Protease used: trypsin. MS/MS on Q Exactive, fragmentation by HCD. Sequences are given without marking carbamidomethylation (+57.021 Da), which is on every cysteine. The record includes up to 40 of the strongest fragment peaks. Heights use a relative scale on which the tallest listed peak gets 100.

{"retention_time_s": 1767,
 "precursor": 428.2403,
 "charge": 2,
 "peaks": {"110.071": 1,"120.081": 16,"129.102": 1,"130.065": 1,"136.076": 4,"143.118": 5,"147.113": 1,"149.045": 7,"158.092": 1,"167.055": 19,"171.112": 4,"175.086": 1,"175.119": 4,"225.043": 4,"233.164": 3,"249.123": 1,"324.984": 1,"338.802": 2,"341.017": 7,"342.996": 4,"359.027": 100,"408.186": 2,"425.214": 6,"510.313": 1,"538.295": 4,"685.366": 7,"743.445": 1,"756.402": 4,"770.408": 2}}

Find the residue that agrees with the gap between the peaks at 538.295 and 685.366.
The residue matching the gap of 147.071 is phenylalanine (F), residue mass 147.068.

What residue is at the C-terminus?
R, arginine.

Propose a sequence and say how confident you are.
#1 VAFIYSR	99%

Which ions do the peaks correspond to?
120.081,F immonium
685.366,y5
425.214,y3
143.118,a2
538.295,y4
175.119,y1
136.076,Y immonium
756.402,y6
171.112,b2
408.186,y3-NH3
158.092,y1-NH3

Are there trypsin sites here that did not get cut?
Count: 0.

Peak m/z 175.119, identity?
m/z 175.119: y1, the last residue (R), charge 1+.

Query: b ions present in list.
b2.